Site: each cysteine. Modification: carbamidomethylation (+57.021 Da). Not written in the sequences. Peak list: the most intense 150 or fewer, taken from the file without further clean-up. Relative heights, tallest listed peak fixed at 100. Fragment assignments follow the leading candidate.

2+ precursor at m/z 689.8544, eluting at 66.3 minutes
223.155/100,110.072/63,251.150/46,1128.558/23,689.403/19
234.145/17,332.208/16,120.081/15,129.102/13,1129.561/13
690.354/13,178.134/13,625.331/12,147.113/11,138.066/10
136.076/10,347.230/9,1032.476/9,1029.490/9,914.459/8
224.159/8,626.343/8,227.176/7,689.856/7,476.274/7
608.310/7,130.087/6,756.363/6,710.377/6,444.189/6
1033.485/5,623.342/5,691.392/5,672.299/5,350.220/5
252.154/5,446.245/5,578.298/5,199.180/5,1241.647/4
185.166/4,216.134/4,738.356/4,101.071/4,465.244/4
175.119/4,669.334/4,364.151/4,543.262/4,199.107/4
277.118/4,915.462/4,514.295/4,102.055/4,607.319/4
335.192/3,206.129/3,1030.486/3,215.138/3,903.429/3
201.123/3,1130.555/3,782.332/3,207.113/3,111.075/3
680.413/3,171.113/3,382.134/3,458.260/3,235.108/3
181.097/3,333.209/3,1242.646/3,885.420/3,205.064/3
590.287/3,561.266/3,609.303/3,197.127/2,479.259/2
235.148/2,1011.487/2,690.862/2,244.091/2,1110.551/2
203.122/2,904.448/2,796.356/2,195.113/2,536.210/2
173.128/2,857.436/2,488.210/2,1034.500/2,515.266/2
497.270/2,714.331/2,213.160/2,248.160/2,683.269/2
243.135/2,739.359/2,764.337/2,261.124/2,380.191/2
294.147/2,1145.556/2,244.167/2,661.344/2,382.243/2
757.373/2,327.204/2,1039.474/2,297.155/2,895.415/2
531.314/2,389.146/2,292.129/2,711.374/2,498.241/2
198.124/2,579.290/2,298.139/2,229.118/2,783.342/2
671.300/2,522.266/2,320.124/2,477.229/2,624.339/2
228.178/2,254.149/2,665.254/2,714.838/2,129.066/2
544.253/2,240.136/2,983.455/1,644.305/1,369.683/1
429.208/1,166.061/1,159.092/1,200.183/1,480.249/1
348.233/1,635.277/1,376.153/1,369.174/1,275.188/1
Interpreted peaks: y(1) +K 147.113; y(2) +S 234.145; y(3) +L 347.230; y(4) +E 476.274; y(5) +F 623.342; y(6) +S 710.377; y(7) +F 857.436; y(8) +G 914.459; y(9) +D 1029.490; y(10) +V 1128.558; y(11) +I 1241.647; b(2) +HI 251.150; b(3) +V 350.220; b(4) +D 465.244; b(5) +G 522.266; b(6) +F 669.334; b(7) +S 756.363; b(8) +F 903.429; b(9) +E 1032.476; b(10) +L 1145.556; y(1)-H2O 129.102; y(1)-NH3 130.087; y(2)-H2O 216.134; y(4)-H2O 458.260; y(9)-H2O 1011.487; y(10)-H2O 1110.551; b(3)-H2O 332.208; b(7)-H2O 738.356; b(7)-H2O^2+ 369.683; b(8)-H2O 885.420; a(2) 223.155; prec^2+ 689.856; int. LS-CO 173.128; int. IV-CO 185.166; int. LS 201.123; int. FS-CO 207.113; int. IV 213.160; int. EL-CO 215.138; int. FS 235.108; int. EL 243.135; int. FE 277.118; int. GFS 292.129; int. DGF 320.124; int. SFE 364.151; imm E 102.055; imm H 110.072; imm F 120.081; imm H isotope 111.075; a(2) isotope 224.159; y(2) isotope 235.148; b(2) isotope 252.154; b(3)-H2O isotope 333.209; y(3) isotope 348.233; y(6) isotope 711.374; b(7)-H2O isotope 739.359; y(8) isotope 915.462; y(9) isotope 1030.486; b(9) isotope 1033.485; y(10) isotope 1129.561; y(10) 2nd isotope 1130.555; y(11) isotope 1242.646
First choice: HIVDGFSFELSK [very high]
Mods: none | Calculated monoisotopic mass: 1377.6929 Da | Mass error: +1.0 ppm | Cleavages seen: 11 of 11 | Order not fixed by the main ion series: none

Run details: Proteolytic enzyme: trypsin. Measured on Q Exactive HF (HCD).